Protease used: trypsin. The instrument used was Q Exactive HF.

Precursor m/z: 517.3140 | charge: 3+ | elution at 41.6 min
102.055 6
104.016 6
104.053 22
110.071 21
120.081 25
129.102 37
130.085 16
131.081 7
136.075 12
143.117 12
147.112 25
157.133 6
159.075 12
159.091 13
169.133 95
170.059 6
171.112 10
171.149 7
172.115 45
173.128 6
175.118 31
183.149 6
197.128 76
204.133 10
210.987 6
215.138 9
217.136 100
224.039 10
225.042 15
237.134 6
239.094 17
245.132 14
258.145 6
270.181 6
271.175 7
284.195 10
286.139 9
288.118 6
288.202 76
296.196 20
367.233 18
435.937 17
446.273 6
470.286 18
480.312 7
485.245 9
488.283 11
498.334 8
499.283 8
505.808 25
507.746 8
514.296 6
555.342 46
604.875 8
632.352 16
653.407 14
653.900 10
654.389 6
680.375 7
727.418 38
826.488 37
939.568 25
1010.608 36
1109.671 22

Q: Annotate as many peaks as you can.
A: y(1) (147.112), y(2) (204.133), y(5) (514.296), y(7) (727.418), y(8) (826.488), y(9) (939.568), y(9)^2 (470.286), y(10) (1010.608), y(10)^2 (505.808), y(11) (1109.671), y(11)^2 (555.342), y(12)^2 (604.875), y(13)^2 (653.407), y(13)^3 (435.937), b(2) (245.132), y(1)-18 (129.102), y(1)-17 (130.085), a(2) (217.136), internal VVA (270.181), internal VAL (284.195), internal PVV (296.196), internal PVVA (367.233), imm M (104.053)

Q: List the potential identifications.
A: {"MIPVVALVGRPNVGK": "99%"}